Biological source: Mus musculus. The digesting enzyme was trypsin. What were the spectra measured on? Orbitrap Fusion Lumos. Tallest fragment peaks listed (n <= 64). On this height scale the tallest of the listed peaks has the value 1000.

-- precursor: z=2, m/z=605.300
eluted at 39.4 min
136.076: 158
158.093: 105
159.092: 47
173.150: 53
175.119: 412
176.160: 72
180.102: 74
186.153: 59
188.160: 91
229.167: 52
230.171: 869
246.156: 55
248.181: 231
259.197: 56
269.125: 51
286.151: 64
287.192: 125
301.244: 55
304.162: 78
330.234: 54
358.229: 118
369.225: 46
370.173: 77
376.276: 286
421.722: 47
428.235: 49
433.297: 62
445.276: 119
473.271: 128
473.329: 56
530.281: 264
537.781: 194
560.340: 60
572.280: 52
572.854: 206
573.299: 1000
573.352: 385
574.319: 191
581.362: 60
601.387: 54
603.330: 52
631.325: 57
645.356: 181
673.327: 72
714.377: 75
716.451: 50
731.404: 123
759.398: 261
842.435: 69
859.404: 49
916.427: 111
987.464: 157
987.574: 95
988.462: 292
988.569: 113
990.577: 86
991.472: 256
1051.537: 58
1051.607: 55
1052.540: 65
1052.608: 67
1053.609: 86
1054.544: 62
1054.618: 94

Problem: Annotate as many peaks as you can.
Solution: 573.299 prec-64^2; 230.171 tag ion; 175.119 y1; 759.398 b5; 574.319 b3; 645.356 b4; 473.271 b2; 287.192 b1; 731.404 a5; 445.276 a2; 158.093 y1-17; 304.162 y2; 673.327 y6-64; 842.435 b6-64; 286.151 y2-18; 259.197 a1; 572.280 y5-64; 859.404 y7-64; 159.092 immonium W

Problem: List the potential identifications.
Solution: {"[+229.1629]-GWTANM[+15.9949]ER": "99%"}